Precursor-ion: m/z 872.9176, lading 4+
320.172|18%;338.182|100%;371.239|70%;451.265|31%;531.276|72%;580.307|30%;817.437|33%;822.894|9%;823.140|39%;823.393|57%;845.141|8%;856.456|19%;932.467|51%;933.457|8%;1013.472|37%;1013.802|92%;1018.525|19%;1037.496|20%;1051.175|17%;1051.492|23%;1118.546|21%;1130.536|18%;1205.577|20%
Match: ISHLGYSFIHGTFKDFDGNFSWDSAKPEASK
Confidence: 90%
Mods: none
Chemical formula: C161H226N40O48
Share of listed intensity explained: 62%
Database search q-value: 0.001
Source protein: UPF0312 protein PP_4981 (PP_4981, Q88D47)
Residues: 41-71
Labelled peaks:
mz,ion
531.276,y5
817.437,y8
932.467,y9
1118.546,y10
1205.577,y11
1013.472,y27^3
822.894,y29^4
338.182,b3
451.265,b4
1018.525,b9
320.172,b3-H2O
1013.802,y27^3 13C

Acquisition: The sample was taken from Pseudomonas putida KT2440. Sample conditions: strain: PaW85 (KT2440 isogenic); material: whole cells; genotype: truA deletion; medium: M9 glucose + casamino acids; time: mid-log phase. Peptides were generated by digestion with trypsin. What were the spectra measured on? LTQ Orbitrap XL.